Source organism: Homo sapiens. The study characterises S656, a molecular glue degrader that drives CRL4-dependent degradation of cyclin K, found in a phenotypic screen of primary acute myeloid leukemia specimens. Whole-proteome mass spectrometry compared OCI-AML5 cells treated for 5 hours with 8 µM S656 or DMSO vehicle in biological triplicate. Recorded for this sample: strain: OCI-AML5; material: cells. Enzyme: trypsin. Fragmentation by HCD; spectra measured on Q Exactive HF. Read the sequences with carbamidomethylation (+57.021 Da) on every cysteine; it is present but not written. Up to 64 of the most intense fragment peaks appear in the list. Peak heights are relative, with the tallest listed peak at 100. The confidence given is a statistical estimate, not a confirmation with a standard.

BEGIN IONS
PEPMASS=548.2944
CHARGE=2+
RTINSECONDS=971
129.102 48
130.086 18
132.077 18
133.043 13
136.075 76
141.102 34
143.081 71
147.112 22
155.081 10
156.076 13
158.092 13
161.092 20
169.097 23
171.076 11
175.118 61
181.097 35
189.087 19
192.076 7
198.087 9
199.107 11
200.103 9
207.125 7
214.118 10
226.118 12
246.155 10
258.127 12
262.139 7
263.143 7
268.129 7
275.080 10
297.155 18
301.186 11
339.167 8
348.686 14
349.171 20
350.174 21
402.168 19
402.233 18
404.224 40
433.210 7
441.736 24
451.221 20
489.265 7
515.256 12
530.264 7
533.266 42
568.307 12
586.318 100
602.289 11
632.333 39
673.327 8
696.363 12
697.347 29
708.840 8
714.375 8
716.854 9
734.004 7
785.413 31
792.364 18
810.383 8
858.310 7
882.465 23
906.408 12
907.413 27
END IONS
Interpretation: AAAPAQPSTGPK (99%)
PTMs: none
Molecular formula: C47H78N14O16
Precursor error: +2.0 ppm
Bond coverage: 9 of 11
Species: Homo sapiens
Measured neutral mass: 1094.574 Da
Specificity: one end was not made by the enzyme
Residues whose order the peaks leave open: G10-P11
Explained peaks:
  586.318 y6
  143.081 b2
  129.102 y1-H2O
  785.413 y8
  697.347 y7-NH3
  441.736 y9^2+
  882.465 y9
  147.112 y1
  402.233 y4
  130.086 y1-NH3
  297.155 int PAQ
  348.686 y7-H2O^2+
  568.307 y6-H2O
  696.363 y7-H2O
  301.186 y3
  214.118 b3
  714.375 y7
  489.265 y5